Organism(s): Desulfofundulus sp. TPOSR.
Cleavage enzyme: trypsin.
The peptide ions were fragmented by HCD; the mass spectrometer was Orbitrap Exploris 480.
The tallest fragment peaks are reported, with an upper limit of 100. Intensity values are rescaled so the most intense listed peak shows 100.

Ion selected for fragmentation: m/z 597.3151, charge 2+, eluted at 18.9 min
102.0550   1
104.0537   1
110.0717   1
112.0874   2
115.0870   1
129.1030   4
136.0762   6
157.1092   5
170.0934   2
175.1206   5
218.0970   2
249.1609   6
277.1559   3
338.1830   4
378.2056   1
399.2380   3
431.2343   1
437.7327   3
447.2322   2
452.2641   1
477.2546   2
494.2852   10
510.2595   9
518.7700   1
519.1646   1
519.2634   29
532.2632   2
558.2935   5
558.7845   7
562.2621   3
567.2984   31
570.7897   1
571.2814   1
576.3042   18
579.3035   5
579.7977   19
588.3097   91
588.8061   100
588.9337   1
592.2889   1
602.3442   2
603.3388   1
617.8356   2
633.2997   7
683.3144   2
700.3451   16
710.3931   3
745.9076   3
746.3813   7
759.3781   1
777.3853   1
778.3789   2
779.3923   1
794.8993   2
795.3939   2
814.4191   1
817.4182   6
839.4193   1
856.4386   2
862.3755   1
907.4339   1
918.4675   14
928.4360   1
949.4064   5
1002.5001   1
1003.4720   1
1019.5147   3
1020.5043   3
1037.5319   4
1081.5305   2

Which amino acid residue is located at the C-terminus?
That is arginine (R).

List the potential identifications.
  RIEWDRYR	high, 98%

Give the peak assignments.
102.0550 = E immonium, 112.0874 = R-NH3 immonium, 136.0762 = Y immonium, 157.1092 = y1-H2O, 175.1206 = y1, 338.1830 = y2, 399.2380 = b3, 477.2546 = y3-NH3, 494.2852 = y3, 510.2595 = b7++, 519.2634 = y7++, 567.2984 = b4-H2O, 588.3097 = p-H2O++, 588.8061 = p-NH3++, 592.2889 = y4-NH3, 683.3144 = b5-NH3, 700.3451 = b5, 777.3853 = y5-H2O, 778.3789 = y5-NH3, 795.3939 = y5, 839.4193 = b6-NH3, 856.4386 = b6, 1019.5147 = b7, 1020.5043 = y7-NH3, 1037.5319 = y7